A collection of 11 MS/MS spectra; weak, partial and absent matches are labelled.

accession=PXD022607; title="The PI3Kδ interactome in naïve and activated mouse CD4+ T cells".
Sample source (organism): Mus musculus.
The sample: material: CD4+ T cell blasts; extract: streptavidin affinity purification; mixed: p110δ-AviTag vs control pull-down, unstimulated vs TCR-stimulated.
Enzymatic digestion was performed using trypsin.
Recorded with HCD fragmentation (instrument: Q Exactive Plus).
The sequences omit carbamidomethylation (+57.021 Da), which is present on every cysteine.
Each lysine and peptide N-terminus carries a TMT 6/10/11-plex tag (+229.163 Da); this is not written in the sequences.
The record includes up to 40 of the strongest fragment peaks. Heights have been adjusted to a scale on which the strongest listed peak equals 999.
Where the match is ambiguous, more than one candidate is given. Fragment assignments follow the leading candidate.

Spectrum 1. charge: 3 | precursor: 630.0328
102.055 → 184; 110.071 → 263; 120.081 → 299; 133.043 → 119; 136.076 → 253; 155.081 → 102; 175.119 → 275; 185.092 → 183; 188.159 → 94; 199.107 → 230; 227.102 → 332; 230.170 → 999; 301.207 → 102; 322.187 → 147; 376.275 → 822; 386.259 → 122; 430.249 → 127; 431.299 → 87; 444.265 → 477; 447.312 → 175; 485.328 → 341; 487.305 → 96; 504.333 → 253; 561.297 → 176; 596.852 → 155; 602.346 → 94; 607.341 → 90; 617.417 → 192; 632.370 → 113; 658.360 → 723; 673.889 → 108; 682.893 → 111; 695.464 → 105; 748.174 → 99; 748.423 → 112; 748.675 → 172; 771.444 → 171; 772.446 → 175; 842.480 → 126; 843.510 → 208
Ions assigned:
- y1, 376.275
- y2, 504.333
- y3, 617.417
- y5, 843.510
- b1, 301.207
- b2, 430.249
- b4, 658.360
- b5, 771.444
- b6, 842.480
- y2-NH3, 487.305
- Imm-E, 102.055
- cleaved tag, 230.170
- b5 isotope, 772.446
Hits:
1) AELDIATTPELQK selected as M+1 (0.99)
Calculated mass: 1886.0766 Da
From protein: Lysine-specific demethylase 3A (Kdm3a, Q6PCM1)
Protein positions: 427-439
Precursor neutral mass: 1887.077 Da (M+1 peak)

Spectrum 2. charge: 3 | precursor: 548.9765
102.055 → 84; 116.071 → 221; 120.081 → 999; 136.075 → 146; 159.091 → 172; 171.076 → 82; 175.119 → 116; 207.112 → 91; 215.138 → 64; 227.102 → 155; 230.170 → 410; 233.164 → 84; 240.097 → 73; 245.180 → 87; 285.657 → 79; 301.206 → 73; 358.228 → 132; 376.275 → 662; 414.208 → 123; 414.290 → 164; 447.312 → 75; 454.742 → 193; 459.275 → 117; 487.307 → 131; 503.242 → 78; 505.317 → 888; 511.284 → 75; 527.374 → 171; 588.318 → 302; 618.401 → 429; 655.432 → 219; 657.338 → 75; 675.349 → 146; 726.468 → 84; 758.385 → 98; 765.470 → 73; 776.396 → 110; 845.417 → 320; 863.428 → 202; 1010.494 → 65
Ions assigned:
- y1, 175.119
- b1, 301.206
- b2, 414.290
- b3, 527.374
- b5, 655.432
- b6, 726.468
- Imm-E, 102.055
- cleaved tag, 230.170
Hits:
1) AILAGAQPIEEM(ox)R selected as M+1 (0.45)
Precursor neutral mass: 1643.908 Da (M+1 peak)

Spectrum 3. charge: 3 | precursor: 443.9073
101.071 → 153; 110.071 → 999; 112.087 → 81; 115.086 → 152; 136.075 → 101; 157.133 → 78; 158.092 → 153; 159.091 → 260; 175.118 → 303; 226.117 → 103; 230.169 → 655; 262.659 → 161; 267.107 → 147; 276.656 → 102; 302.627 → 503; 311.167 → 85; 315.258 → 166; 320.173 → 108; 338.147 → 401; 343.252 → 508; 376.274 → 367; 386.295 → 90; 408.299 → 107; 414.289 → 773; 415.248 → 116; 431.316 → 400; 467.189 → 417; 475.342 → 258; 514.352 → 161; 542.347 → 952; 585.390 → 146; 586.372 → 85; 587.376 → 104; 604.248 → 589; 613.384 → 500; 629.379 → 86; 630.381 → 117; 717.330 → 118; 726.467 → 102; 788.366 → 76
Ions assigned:
- y1, 175.118
- y2, 338.147
- y3, 467.189
- y4, 604.248
- y4++, 302.627
- y5, 717.330
- y6, 788.366
- b1, 343.252
- b2, 414.289
- b3, 542.347
- b4, 613.384
- b5, 726.467
- y1-NH3, 158.092
- a1, 315.258
- a2, 386.295
- a3, 514.352
- a4, 585.390
- int. HE, 267.107
- Imm-Q, 101.071
- Imm-H, 110.071
- Imm-R-NH3, 112.087
- cleaved tag, 230.169
Hits:
1) LAQALHEM(diox)R (0.90)
Calculated mass: 1328.7074 Da
From protein: Lamin-B1 (Lmnb1, P14733)
Protein positions: 243-251
Precursor neutral mass: 1328.700 Da

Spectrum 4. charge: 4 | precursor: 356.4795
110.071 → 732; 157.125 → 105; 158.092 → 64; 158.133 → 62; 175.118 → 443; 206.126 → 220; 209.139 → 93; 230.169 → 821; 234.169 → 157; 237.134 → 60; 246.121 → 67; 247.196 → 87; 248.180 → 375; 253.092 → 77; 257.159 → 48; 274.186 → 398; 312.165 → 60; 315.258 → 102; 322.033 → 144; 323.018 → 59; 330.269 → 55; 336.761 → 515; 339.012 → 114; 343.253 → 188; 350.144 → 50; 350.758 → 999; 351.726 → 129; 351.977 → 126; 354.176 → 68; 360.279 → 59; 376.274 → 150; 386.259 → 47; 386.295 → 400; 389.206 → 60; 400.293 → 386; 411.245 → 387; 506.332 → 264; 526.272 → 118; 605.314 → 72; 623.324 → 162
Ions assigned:
- y1, 175.118
- y2, 274.186
- y3, 411.245
- y3++, 206.126
- y4, 526.272
- y5, 623.324
- y5++, 312.165
- b1, 343.253
- b2++, 350.758
- b3++, 400.293
- b5++, 506.332
- y1-NH3, 158.092
- y2-NH3, 257.159
- y5-H2O, 605.314
- a1, 315.258
- parent-H2O++++, 351.726
- int. HV-CO, 209.139
- int. HV, 237.134
- int. DH, 253.092
- int. PDH, 350.144
- Imm-H, 110.071
- cleaved tag, 230.169
- parent-H2O++++ isotope, 351.977
Hits:
1) LKVPDHVR selected as M+1 (0.99)
Calculated mass: 1420.8920 Da
From protein: Retinoblastoma-associated protein (Rb1, P13405)
Protein positions: 58-65
Precursor neutral mass: 1421.889 Da (M+1 peak)

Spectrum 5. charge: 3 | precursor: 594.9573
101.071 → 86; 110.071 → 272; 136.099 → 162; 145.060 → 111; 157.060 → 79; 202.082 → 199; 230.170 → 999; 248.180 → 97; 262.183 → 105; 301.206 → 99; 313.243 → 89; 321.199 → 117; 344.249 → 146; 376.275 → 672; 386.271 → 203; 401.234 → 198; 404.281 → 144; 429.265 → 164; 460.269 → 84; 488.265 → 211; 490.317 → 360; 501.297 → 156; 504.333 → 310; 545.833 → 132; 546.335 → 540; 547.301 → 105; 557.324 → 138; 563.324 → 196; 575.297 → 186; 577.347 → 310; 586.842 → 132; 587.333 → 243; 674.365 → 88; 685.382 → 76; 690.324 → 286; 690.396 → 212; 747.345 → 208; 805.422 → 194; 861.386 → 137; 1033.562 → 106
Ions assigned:
- y1, 376.275
- y2, 490.317
- y3, 577.347
- b2, 401.234
- b3, 488.265
- b4, 575.297
- b5, 690.324
- b6, 747.345
- b7, 861.386
- y4-NH3, 674.365
- a3, 460.269
- a4, 547.301
- cleaved tag, 230.170
Hits:
1) GNSSN(deam)GNSGSNSNK (0.99)
Calculated mass: 1781.8546 Da
From protein: THO complex subunit 2 (Thoc2, B1AZI6)
Protein positions: 1251-1264
Precursor neutral mass: 1781.850 Da

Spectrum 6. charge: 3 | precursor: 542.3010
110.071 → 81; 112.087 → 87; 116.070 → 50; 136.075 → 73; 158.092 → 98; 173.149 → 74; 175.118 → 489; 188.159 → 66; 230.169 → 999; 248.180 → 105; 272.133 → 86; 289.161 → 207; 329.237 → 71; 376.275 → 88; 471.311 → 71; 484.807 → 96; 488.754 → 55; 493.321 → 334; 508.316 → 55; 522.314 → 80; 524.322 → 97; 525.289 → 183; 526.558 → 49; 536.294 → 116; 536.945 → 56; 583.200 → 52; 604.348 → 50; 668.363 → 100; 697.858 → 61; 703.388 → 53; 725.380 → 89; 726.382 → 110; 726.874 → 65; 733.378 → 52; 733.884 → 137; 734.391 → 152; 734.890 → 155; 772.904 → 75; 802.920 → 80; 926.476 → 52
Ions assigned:
- y1, 175.118
- y2, 289.161
- b1, 329.237
- b5++, 522.314
- b7++, 668.363
- y1-NH3, 158.092
- y2-NH3, 272.133
- parent-NH3+++, 536.294
- Imm-R-NH3, 112.087
- Imm-Y, 136.075
- cleaved tag, 230.169
Hits:
1) VNENKYENR selected as M+1 (0.98)
Calculated mass: 1622.8782 Da
From protein: Protein diaphanous homolog 3 (Diaph3, Q9Z207)
Protein positions: 647-655
Precursor neutral mass: 1623.881 Da (M+1 peak)

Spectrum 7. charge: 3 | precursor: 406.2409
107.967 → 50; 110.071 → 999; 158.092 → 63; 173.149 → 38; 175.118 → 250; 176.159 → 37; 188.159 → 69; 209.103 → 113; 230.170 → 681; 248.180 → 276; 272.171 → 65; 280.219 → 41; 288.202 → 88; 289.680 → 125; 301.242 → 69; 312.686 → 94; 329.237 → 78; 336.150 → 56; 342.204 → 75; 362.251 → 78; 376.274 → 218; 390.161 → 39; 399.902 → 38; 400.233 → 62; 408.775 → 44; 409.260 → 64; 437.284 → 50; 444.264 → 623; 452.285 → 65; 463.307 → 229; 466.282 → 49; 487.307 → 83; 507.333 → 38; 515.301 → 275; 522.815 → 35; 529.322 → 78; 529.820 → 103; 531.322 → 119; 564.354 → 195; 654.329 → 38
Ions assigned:
- y1, 376.274
- y2, 463.307
- y3, 564.354
- b1, 329.237
- b2, 444.264
- b3, 515.301
- y4-H2O++, 342.204
- a1, 301.242
- a3, 487.307
- parent-H2O+++, 399.902
- parent-NH3+++, 400.233
- int. AH, 209.103
- Imm-H, 110.071
- cleaved tag, 230.170
Hits:
1) VDAHTSK selected as M+1 (0.99)
Calculated mass: 1214.7025 Da
From protein: HEAT repeat-containing protein 1 (Heatr1, G3X9B1)
Protein positions: 1501-1507
Precursor neutral mass: 1215.701 Da (M+1 peak)

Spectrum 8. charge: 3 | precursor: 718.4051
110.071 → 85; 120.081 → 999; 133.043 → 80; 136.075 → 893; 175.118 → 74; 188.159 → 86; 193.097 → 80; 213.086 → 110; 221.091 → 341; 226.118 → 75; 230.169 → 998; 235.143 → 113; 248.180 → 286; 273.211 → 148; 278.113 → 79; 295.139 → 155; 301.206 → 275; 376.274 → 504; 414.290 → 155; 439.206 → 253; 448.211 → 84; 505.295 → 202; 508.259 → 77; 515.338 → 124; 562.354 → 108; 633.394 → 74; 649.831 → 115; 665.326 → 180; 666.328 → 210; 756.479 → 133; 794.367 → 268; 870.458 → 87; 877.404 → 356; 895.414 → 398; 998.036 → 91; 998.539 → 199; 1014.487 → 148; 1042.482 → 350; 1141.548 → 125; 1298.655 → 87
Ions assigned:
- y1, 376.274
- y9, 1298.655
- y9++, 649.831
- y14++, 870.458
- b1, 301.206
- b2, 414.290
- b3, 515.338
- b6, 756.479
- a1, 273.211
- Imm-C(cam), 133.043
- cleaved tag, 230.169
Hits:
1) AITIAGVPQSVTECVK with a sodium ion in place of a proton (+21.982 Da); the site is not settled (0.40)
Precursor neutral mass: 2152.193 Da

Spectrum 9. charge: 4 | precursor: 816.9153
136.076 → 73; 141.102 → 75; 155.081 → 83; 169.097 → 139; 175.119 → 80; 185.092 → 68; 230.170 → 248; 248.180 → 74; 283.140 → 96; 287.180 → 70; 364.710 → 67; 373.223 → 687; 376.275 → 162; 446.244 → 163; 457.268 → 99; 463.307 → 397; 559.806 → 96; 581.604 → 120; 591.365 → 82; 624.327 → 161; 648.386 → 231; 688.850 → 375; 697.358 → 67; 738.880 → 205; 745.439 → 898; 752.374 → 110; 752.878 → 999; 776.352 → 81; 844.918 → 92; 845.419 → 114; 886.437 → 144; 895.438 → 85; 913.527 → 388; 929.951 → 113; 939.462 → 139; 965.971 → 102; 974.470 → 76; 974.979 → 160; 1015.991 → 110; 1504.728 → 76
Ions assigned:
- y1, 376.275
- y2, 463.307
- y3, 591.365
- y4, 648.386
- y5, 745.439
- y5++, 373.223
- y7, 913.527
- y7++, 457.268
- b2, 446.244
- b6++, 559.806
- b7++, 624.327
- b8++, 688.850
- b9++, 752.878
- b11++, 844.918
- b12++, 895.438
- b14++, 974.470
- y3-H2O++, 287.180
- y5-NH3++, 364.710
- b12-H2O++, 886.437
- b13-H2O++, 929.951
- b14-NH3++, 965.971
- b15-H2O++, 1015.991
- int. PA-CO, 141.102
- int. PG, 155.081
- int. PA, 169.097
- int. PS, 185.092
- int. PGQ, 283.140
- cleaved tag, 230.170
- b11++ isotope, 845.419
- b14++ isotope, 974.979
Hits:
1) TDGKEEEEQPSTSATQSSPAPGQSK selected as M+1 (0.98)
Calculated mass: 3262.6410 Da
From protein: Histone acetyltransferase p300 (Ep300, B2RWS6)
Protein positions: 1020-1044
Precursor neutral mass: 3263.632 Da (M+1 peak)

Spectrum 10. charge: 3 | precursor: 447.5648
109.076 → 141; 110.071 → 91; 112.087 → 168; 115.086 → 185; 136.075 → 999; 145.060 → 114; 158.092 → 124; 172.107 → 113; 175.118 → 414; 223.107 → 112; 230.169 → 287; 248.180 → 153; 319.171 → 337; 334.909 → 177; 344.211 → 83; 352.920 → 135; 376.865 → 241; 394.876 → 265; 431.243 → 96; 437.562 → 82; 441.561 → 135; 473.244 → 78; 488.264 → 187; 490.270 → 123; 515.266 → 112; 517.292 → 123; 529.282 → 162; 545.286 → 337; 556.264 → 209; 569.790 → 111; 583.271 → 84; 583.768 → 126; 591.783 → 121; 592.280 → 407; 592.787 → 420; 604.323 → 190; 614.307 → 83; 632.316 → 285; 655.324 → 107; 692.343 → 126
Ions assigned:
- y1, 175.118
- y3, 319.171
- b2, 344.211
- b3, 431.243
- b4, 488.264
- b5, 545.286
- b6, 632.316
- y1-NH3, 158.092
- y5-NH3, 529.282
- y6-NH3, 692.343
- b6-H2O, 614.307
- a5, 517.292
- a6, 604.323
- parent-H2O+++, 441.561
- int. GS, 145.060
- Imm-R-NH3, 112.087
- Imm-Y, 136.075
- cleaved tag, 230.169
Hits:
1) GGSGGSYGR(me)GSR (0.85)
Calculated mass: 1339.6796 Da
From protein: Keratin, type I cytoskeletal 9 (KRT9, P35527)
Protein positions: 479-490
Precursor neutral mass: 1339.673 Da

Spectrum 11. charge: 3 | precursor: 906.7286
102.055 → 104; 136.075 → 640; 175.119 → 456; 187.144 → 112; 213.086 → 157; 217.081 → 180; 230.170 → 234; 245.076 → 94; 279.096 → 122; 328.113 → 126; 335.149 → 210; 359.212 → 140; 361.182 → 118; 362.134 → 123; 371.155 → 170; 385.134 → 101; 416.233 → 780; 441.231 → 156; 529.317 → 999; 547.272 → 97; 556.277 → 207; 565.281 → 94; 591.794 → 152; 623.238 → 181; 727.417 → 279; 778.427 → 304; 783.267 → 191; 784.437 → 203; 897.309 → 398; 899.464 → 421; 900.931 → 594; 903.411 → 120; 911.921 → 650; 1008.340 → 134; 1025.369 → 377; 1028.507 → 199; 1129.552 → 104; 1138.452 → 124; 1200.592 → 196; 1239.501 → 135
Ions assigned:
- y1, 175.119
- y2, 335.149
- y4, 623.238
- y5, 783.267
- y6, 897.309
- y7, 1025.369
- y8, 1138.452
- y9, 1239.501
- b2, 416.233
- b3, 529.317
- b5, 727.417
- b6, 784.437
- b7, 899.464
- b8, 1028.507
- b9, 1129.552
- b10, 1200.592
- y7-NH3, 1008.340
- int. DT, 217.081
- int. DE, 245.076
- int. YD, 279.096
- int. PTGD, 371.155
- Imm-E, 102.055
- Imm-Y, 136.075
- cleaved tag, 230.170
Hits:
1) ADLPTGDETAYDTLQNCCQCR selected as M+1 (0.99)
Calculated mass: 2716.1730 Da
From protein: XIAP-associated factor 1 (Xaf1, Q5NBU8)
Protein positions: 225-245
Precursor neutral mass: 2717.164 Da (M+1 peak)